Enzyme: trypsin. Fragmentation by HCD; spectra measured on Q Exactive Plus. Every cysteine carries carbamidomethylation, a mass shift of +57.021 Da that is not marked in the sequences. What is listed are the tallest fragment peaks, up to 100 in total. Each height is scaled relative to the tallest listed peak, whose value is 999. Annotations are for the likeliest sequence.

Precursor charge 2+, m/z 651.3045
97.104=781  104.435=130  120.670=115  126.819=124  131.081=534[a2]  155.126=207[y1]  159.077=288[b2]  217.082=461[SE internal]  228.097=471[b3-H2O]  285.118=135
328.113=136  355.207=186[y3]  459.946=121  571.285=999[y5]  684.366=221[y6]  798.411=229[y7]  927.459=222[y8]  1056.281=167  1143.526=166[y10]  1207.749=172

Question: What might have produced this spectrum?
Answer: ASSEENISEAEK[+8.0142] (prob. 0.99)

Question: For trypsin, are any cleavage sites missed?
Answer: None present.

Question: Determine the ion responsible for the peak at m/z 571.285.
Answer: What appears at m/z 571.285 is y5, namely the last 5 residues (SEAEK), charge 1+.

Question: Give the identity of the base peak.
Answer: The m/z 571.285 peak is y5, meaning the last 5 residues (SEAEK), charge 1+.

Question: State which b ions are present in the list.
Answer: b2.